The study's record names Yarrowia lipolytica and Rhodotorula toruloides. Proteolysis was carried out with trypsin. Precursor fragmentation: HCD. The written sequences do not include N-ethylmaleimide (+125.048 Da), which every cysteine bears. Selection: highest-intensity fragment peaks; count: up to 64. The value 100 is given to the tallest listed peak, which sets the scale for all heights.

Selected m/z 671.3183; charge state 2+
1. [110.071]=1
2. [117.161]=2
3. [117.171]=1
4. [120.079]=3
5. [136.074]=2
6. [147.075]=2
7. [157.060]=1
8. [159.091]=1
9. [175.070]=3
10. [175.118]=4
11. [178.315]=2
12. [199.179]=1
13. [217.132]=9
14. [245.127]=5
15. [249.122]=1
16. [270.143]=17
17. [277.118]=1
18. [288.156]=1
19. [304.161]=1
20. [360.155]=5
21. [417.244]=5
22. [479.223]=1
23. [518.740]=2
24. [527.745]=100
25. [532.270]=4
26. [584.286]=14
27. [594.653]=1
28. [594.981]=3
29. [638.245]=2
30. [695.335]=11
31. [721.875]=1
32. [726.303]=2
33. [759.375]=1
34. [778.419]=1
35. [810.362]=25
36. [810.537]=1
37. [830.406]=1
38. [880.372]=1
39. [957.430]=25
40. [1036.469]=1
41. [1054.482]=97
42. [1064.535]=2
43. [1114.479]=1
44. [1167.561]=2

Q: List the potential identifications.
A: SSLPFDYDLER (very high)

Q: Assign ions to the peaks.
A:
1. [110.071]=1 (?)
2. [117.161]=2 (?)
3. [117.171]=1 (?)
4. [120.079]=3 (immonium F)
5. [136.074]=2 (immonium Y)
6. [147.075]=2 (a2)
7. [157.060]=1 (b2-H2O)
8. [159.091]=1 (?)
9. [175.070]=3 (b2)
10. [175.118]=4 (y1)
11. [178.315]=2 (?)
12. [199.179]=1 (?)
13. [217.132]=9 (PF-CO internal)
14. [245.127]=5 (PF internal)
15. [249.122]=1 (?)
16. [270.143]=17 (b3-H2O)
17. [277.118]=1 (?)
18. [288.156]=1 (b3)
19. [304.161]=1 (y2)
20. [360.155]=5 (PFD internal)
21. [417.244]=5 (y3)
22. [479.223]=1 (y7++)
23. [518.740]=2 (y8-H2O++)
24. [527.745]=100 (y8++)
25. [532.270]=4 (b5)
26. [584.286]=14 (y9++)
27. [594.653]=1 (?)
28. [594.981]=3 (?)
29. [638.245]=2 (PFDYD internal)
30. [695.335]=11 (y5)
31. [721.875]=1 (?)
32. [726.303]=2 (?)
33. [759.375]=1 (?)
34. [778.419]=1 (?)
35. [810.362]=25 (b7)
36. [810.537]=1 (?)
37. [830.406]=1 (?)
38. [880.372]=1 (?)
39. [957.430]=25 (y7)
40. [1036.469]=1 (y8-H2O)
41. [1054.482]=97 (y8)
42. [1064.535]=2 (?)
43. [1114.479]=1 (?)
44. [1167.561]=2 (y9)

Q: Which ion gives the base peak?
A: The peak at m/z 527.745 is assigned to y8++, which represents the last 8 residues (PFDYDLER), charge 2+.

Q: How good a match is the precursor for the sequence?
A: The expected m/z is 671.3197, making the error -2.1 ppm.

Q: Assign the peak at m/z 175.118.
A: The ion y1 gives the peak at m/z 175.118; it corresponds to the last residue (R), charge 1+.